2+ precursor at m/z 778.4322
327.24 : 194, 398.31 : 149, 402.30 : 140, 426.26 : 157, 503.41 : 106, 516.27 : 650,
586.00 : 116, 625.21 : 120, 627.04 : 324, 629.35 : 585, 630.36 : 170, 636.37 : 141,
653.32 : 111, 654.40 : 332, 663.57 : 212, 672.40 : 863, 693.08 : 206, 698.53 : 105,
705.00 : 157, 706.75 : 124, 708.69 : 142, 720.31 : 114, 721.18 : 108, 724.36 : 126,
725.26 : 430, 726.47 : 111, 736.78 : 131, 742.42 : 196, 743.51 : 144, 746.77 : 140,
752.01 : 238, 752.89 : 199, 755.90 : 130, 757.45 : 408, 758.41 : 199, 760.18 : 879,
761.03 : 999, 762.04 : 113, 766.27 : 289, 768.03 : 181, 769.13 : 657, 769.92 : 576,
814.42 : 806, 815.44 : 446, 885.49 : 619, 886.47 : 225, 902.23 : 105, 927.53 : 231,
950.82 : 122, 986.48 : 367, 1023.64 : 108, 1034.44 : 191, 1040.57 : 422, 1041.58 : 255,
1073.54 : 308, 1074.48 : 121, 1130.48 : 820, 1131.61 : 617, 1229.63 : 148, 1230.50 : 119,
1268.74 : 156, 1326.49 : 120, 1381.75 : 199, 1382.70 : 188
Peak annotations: 327.24 b3 | 398.31 a4 | 402.30 y3 | 426.26 b4 | 516.27 y4 | 629.35 y5 | 630.36 y5 13C | 653.32 b7-H2O | 672.40 y13++ | 724.36 b8-H2O | 742.42 b8 | 757.45 y6 | 758.41 y6 13C | 769.13 parent-H2O++ | 814.42 y7 | 815.44 y7 13C | 885.49 y8 | 886.47 y8 13C | 927.53 b10 | 986.48 y9 | 1040.57 b11 | 1041.58 b11 13C | 1073.54 y10 | 1074.48 y10 13C | 1130.48 y11 | 1131.61 y11 13C | 1229.63 y12 | 1230.50 y12 13C | 1268.74 b13 | 1381.75 b14 | 1382.70 b14 13C
Proposed sequence: IVNVGSTAGQLNNLR (confidence 99%)
Modifications: none | Share of listed intensity explained: 59% | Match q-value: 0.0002 | Species: Ceratopteris richardii | Residues whose order the peaks leave open: I1-V2

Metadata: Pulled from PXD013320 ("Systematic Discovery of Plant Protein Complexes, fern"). The sample material stems from Ceratopteris richardii. Experimental condition: run type: fraction series; material: frond extract; extract: native extract, size exclusion chromatography. Cleaved with trypsin. Source instrument: Orbitrap Fusion. Fragments were measured at unit resolution, so match them within 0.5 m/z.